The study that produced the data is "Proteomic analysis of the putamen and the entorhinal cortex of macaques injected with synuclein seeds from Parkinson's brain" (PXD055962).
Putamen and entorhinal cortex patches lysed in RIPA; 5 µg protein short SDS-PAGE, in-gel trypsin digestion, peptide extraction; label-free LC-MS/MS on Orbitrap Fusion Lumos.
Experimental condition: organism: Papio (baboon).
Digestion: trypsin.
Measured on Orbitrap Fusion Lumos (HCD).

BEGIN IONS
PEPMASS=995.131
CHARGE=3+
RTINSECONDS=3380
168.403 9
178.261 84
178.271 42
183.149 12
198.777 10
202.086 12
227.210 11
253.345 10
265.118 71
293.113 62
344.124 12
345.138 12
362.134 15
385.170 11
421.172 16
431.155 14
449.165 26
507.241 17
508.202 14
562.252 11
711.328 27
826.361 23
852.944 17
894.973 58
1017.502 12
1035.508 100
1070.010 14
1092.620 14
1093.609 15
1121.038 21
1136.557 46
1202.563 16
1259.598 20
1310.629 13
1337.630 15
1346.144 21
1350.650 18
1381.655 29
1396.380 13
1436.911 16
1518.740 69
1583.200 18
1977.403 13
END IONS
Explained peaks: a2 = 265.118, b2 = 293.113, internal SQE = 345.138, b3-18 = 362.134, internal QEY = 421.172, b4-18 = 449.165, y5 = 507.241, internal YSQE = 508.202, b5-18 = 562.252, y7 = 711.328, y10-18 = 1017.502, y10 = 1035.508, y21^2 = 1121.038, y11 = 1136.557, y22^2 = 1202.563, y25-17^2 = 1337.630, y25^2 = 1346.144, y13 = 1350.650, y15 = 1518.740
Ranking:
- YESSLYSQEYSKPADVTPLNGFSEGSK (fairly high)
Chemical formula: C132H195N31O48; Calculated mass: 2982.3771 Da; Share of listed intensity explained: 55%; Bonds covered: 9 of 26; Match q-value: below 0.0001; Protein: Microtubule associated protein 1B (MAP1B, A0A096NBM8); Protein positions: 1281-1307; Stretches of unproven order: Y1-E2, S3-L5, S7-K12, P13-A14, D15-V16, P18-N20, G21-F22, S23-K27